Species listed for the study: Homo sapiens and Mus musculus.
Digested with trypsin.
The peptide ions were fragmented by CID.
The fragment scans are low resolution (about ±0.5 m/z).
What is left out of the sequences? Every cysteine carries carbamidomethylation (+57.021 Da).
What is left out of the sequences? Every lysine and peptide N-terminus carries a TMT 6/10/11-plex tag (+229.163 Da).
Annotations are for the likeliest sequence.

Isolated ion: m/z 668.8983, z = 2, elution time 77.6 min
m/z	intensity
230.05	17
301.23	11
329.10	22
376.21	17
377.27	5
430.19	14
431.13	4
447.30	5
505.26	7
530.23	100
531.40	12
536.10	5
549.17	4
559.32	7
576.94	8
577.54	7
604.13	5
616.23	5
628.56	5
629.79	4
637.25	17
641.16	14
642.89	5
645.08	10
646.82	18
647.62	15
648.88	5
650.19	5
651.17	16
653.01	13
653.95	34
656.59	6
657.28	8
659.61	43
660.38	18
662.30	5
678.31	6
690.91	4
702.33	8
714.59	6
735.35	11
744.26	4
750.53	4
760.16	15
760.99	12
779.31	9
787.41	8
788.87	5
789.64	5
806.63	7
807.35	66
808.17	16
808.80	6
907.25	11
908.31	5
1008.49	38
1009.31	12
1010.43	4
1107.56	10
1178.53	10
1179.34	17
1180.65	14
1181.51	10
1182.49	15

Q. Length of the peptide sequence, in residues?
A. 8 residues long.

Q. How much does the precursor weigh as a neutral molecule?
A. Taking the proton mass 1.00728 off the m/z and then multiplying by 2 gives 1335.782 Da.

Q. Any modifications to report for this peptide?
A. The answer is no.

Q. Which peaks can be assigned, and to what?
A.
376.21,y1
530.23,y3
1008.49,y7
329.10,b1
430.19,b2
678.31,b4
807.35,b5
559.32,b3-18
301.23,a1
549.17,a3
659.61,precursor-18(2+)
377.27,y1+i
431.13,b2+i
531.40,y3+i
808.17,b5+i
1009.31,y7+i

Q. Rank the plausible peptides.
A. VTFTEPGK
How sure: 99%